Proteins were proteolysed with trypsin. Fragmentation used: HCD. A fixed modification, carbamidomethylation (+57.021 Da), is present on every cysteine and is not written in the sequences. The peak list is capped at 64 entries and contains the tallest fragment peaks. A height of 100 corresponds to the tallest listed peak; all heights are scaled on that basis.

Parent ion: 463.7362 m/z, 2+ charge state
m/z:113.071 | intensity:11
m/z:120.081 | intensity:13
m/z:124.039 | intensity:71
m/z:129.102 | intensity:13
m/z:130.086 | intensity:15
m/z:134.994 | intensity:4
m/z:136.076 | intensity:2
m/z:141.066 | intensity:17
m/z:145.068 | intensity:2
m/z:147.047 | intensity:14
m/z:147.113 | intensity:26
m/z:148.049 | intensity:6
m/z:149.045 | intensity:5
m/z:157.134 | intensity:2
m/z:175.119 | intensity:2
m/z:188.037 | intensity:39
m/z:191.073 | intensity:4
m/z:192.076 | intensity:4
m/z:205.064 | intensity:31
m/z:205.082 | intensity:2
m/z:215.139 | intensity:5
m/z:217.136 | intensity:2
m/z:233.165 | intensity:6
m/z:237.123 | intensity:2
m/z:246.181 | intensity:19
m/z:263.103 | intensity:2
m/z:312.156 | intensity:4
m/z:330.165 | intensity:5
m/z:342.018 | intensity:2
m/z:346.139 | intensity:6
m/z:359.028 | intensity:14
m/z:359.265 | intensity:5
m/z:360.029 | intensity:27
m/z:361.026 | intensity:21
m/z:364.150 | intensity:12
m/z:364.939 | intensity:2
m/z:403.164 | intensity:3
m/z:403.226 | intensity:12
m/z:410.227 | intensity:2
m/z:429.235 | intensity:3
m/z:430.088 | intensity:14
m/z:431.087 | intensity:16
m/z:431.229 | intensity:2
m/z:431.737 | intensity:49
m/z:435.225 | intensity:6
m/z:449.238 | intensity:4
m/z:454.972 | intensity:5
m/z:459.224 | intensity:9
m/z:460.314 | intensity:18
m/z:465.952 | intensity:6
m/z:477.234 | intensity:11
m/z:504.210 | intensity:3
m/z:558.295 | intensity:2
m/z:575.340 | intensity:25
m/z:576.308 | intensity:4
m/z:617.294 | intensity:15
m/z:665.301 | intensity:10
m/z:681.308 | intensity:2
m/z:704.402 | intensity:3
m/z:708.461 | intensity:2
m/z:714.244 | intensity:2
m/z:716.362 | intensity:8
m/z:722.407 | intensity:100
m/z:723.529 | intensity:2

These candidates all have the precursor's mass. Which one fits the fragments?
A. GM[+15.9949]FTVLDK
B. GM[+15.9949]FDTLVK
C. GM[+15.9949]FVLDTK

Option B.

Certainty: very strong, 99%
Matched peaks: 120.081 = imm(F), 129.102 = y1-H2O, 130.086 = y1-NH3, 141.066 = b2-CH4SO, 147.113 = y1, 205.064 = b2, 246.181 = y2, 312.156 = DTL-H2O internal, 330.165 = DTL internal, 346.139 = FDT-H2O internal, 359.265 = y3, 364.150 = FDT internal, 403.164 = b4-CH4SO, 403.226 = y7-CH4SO++, 429.235 = DTLV internal, 431.737 = precursor-CH4SO++, 435.225 = y7++, 460.314 = y4, 477.234 = FDTL internal, 504.210 = b5-CH4SO, 575.340 = y5, 617.294 = b6-CH4SO, 704.402 = y6-H2O, 716.362 = b7-CH4SO, 722.407 = y6